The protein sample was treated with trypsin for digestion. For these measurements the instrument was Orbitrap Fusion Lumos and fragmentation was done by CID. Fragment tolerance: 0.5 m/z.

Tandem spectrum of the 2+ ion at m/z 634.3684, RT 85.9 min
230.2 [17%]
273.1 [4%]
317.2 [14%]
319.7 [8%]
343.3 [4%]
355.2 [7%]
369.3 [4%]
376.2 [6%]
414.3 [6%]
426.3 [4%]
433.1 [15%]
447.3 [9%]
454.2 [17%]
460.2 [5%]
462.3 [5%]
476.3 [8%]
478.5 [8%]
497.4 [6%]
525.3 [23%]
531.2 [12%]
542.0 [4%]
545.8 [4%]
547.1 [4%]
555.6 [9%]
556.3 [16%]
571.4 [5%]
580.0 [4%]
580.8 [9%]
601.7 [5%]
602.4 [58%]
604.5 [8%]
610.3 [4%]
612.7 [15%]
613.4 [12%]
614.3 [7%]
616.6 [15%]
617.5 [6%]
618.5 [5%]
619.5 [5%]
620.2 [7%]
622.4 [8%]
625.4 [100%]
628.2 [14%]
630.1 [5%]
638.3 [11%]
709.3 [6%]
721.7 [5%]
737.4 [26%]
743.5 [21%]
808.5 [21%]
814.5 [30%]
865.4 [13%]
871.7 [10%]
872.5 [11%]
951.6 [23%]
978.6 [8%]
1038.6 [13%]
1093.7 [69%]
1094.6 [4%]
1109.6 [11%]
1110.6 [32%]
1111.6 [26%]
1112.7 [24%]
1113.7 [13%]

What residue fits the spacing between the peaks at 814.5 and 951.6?
Here the gap is 137.1, a match for histidine (H) with its residue mass of 137.1.

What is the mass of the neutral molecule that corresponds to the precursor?
1266.722 Da, where the mass equals 2 times (m/z − 1.00728).

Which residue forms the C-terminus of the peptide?
R = arginine.

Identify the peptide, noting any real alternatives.
(+229.16)-SHALVAGIDR
Confidence: near certain

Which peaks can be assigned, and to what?
- y4, 460.2
- y5, 531.2
- y7, 743.5
- y8, 814.5
- y9, 951.6
- y9^2+, 476.3
- b1, 317.2
- b2, 454.2
- b3, 525.3
- b4, 638.3
- b5, 737.4
- b6, 808.5
- b7, 865.4
- b8, 978.6
- b9, 1093.7
- y2-NH3, 273.1
- y6-NH3, 613.4
- b4-H2O, 620.2
- a2, 426.3
- a3, 497.4
- precursor-H2O^2+, 625.4
- b9 isotope, 1094.6